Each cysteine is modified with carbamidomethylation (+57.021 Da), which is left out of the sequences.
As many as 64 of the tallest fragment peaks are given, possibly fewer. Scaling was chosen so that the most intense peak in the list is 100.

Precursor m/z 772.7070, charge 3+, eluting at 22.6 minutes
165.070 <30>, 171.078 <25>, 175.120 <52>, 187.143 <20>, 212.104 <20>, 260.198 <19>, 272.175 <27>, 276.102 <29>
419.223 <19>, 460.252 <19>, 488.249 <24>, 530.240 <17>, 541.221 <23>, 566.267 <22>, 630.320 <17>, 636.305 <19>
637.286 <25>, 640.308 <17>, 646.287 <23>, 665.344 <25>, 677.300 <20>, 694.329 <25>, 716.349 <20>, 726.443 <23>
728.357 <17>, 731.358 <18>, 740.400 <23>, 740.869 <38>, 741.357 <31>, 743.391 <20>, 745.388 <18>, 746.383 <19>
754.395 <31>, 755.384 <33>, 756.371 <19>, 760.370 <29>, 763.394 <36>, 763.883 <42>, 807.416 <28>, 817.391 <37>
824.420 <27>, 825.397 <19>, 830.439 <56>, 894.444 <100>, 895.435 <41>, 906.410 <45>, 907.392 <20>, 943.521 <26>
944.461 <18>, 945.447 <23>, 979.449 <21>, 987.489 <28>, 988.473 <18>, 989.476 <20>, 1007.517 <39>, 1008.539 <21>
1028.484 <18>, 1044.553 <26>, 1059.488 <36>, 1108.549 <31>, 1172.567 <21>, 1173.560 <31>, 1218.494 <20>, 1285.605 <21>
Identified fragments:
212.104  b2-64
276.102  b2
419.223  y4
566.267  y5
646.287  b11-18^2+
677.300  y6-17
694.329  y6
807.416  y7
830.439  y8-64
894.444  y8
1007.517  y9
1028.484  b18^2+
1108.549  y10
Putative peptide: M(ox)QTDKPFDQTTISLQM(ox)GTNK
Probability correct: 90%
Modified residues: oxidation on M1 and oxidation on M16
Formula: C96H158N26O36S2
Mass error: +9.4 ppm
Matched intensity: 25%
Bond coverage: 9 of 19
Protein: Calponin-3 (CNN3, Q15417)
Residues: 193-212
Organism: Homo sapiens
Observed mass: 2315.099 Da

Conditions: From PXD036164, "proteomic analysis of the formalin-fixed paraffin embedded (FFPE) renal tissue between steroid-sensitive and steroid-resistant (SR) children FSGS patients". The sample analysed here came from Homo sapiens. The sample: material: kidney biopsy, formalin-fixed paraffin-embedded; clinical group: focal segmental glomerulosclerosis (children). The sample was digested using trypsin. Run on Q Exactive HF, fragmented with HCD.